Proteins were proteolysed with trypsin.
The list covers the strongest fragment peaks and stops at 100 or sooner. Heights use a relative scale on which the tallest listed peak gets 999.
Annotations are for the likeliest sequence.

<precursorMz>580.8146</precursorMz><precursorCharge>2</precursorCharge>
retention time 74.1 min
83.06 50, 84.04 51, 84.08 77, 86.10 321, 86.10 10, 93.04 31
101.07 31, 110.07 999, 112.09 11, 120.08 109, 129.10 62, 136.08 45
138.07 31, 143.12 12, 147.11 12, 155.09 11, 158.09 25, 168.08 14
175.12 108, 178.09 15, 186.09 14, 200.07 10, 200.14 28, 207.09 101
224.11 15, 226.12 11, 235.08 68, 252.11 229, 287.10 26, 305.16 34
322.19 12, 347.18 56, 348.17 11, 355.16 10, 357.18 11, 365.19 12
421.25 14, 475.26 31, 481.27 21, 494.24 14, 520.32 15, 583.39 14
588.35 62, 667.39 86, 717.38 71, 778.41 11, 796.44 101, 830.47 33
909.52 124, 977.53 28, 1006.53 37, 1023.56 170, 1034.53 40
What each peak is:
ion	m/z
y1 +R	175.12
y2 +F	322.19
y3 +V	421.25
y4 +V	520.32
y5 +F	667.39
y6 +E	796.44
y7 +L	909.52
y8 +N	1023.56
b2 +HN	252.11
b3 +L	365.19
b4 +E	494.24
y1-NH3	158.09
y2-NH3	305.16
y8-NH3	1006.53
b2-NH3	235.08
b3-H2O	347.18
b3-NH3	348.17
a2	224.11
internal NLE	357.18
E-H2O immonium	84.04
L/I immonium	86.10
H immonium	110.07
R-NH3 immonium	112.09
F immonium	120.08
What it could be:
  HNLEFVVFR (confidence 0.99)
Modified residues: none
Monoisotopic mass: 1159.6138 Da
Bonds covered: 8 of 8
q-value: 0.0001
Species: Helicobacter pylori
Measured neutral mass: 1159.615 Da
Order not shown by the fragments: none